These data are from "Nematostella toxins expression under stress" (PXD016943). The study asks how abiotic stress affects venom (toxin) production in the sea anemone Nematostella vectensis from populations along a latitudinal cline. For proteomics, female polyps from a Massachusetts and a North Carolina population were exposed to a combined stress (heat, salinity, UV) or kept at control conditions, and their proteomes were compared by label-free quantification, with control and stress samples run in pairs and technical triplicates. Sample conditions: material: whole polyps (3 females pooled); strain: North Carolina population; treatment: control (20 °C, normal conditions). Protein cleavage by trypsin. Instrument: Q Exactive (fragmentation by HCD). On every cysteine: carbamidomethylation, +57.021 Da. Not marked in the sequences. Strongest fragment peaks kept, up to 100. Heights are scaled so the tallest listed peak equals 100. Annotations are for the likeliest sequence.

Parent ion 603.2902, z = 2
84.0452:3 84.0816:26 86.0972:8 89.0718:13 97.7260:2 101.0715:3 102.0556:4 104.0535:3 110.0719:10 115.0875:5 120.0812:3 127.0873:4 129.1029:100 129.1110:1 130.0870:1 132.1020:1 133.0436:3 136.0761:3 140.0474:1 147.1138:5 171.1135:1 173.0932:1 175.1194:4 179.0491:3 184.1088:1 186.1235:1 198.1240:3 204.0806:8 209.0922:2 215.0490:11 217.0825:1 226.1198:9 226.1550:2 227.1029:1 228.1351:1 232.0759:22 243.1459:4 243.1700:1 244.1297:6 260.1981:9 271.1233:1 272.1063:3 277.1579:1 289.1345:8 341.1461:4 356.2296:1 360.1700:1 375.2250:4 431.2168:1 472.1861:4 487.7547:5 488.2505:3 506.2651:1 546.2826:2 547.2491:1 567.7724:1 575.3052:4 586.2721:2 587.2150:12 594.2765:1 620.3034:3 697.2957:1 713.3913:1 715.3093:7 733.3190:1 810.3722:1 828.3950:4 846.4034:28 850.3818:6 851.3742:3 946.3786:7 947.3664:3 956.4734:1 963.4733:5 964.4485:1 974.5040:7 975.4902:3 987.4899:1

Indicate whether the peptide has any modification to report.
No, there is none to report.

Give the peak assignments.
{"immonium E-H2O": 84.0452, "immonium K-NH3": 84.0816, "immonium L/I": 86.0972, "immonium E": 102.0556, "immonium M": 104.0535, "y1": 132.1020, "immonium C(cam)": 133.0436, "a2": 204.0806, "b2": 232.0759, "y2-NH3": 243.1700, "y2": 260.1981, "internal PEN": 341.1461, "b3": 360.1700, "y3": 375.2250, "internal PENM": 472.1861, "y8 2+": 487.7547, "y4-H2O": 488.2505, "y4": 506.2651, "y9 2+": 567.7724, "b5": 586.2721, "internal PENMD": 587.2150, "precursor-H2O 2+": 594.2765, "y5": 620.3034, "internal PENMDK": 715.3093, "y7-H2O": 828.3950, "y7": 846.4034, "b8": 946.3786, "y8": 974.5040}

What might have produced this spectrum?
ACKPENMDKL (0.99)

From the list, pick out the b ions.
b2, b3, b5 and b8.

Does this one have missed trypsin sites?
missed=1; after K9.

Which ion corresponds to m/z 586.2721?
The peak at m/z 586.2721 comes from b5, that is, the first 5 residues (ACKPE), charge 1+.

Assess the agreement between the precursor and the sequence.
Error +6.5 ppm vs. calculated m/z 603.2863.